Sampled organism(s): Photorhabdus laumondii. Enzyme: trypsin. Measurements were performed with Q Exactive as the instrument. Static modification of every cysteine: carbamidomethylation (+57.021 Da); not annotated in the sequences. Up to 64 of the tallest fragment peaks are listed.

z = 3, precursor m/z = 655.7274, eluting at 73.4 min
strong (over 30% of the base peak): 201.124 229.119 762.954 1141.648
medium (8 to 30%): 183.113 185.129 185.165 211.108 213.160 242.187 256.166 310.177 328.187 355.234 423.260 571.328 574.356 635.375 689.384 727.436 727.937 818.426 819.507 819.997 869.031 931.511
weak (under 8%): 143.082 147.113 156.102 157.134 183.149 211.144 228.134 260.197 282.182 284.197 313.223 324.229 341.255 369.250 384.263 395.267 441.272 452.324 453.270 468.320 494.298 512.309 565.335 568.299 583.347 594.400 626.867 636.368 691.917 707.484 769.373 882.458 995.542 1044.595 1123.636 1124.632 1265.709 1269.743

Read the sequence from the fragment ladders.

The precursor appears at m/z 655.7274 with charge 3+; its neutral mass is 1964.160 Da.

y ions in order from the C-terminus, measured from water plus a proton (19.018):
y1 147.113: +128.095 = K
y2 260.197: +113.084 = L/I
y? 574.356: +314.159 = a mass that would fit K + W
y? 689.384: +115.028 = D
y? 818.426: +129.042 = E
y? 931.511: +113.085 = L/I
y? 1044.595: +113.084 = L/I
y? 1141.648: +97.053 = P
y? 1269.743: +128.095 = K
From the last y ion up to MH+: 695.42 = residues left unassigned

b series (read from the N-terminus; start 1.007, a proton):
b2 229.119: +228.112 = a mass that would fit D + L/I, or E + V, or M + P
b3 328.187: +99.068 = V
b4 441.272: +113.085 = L/I
b5 512.309: +71.037 = A
b6 583.347: +71.038 = A

b 583.347 plus y 1269.743 differs from the neutral mass plus two protons by 113.08 = L/I

From these steps alone: <228.112>VLAALKPLLED<314.159>LK. Read L as L or I.

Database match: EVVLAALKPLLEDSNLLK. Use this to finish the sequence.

EV weighs 228.111, for the gap of 228.112.
SNL weighs 314.159, for the gap of 314.159.
The peptide's calculated mass is 1964.156 Da.

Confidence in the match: 99%
Fragment ions: 143.08 (internal AA), 147.11 (y1), 157.13 (internal LA-28), 183.15 (internal PL-28), 185.13 (internal LA), 185.17 (internal VL-28), 201.12 (a2), 211.11 (b2-18), 211.14 (internal PL), 213.16 (internal VL), 228.13 (internal NL), 229.12 (b2), 242.19 (y2-18), 256.17 (internal LAA), 260.20 (y2), 284.20 (internal VLA), 310.18 (b3-18), 313.22 (internal ALK), 324.23 (internal PLL), 328.19 (b3), 355.23 (internal VLAA), 369.25 (internal LAAL), 384.26 (internal AALK), 423.26 (b4-18), 441.27 (b4), 452.32 (internal LKPL), 453.27 (internal PLLE), 494.30 (b5-18), 512.31 (b5), 565.34 (b6-18), 568.30 (internal PLLED), 571.33 (y10(2+)), 574.36 (y5), 583.35 (b6), 626.87 (y11-17(2+)), 635.38 (y11(2+)), 689.38 (y6), 691.92 (y12(2+)), 727.44 (y13(2+)), 727.94 (y13(2+)+i), 762.95 (y14(2+)), 818.43 (y7), 869.03 (y16(2+)), 931.51 (y8), 1044.60 (y9), 1123.64 (y10-18), 1124.63 (y10-18+i), 1141.65 (y10), 1269.74 (y11)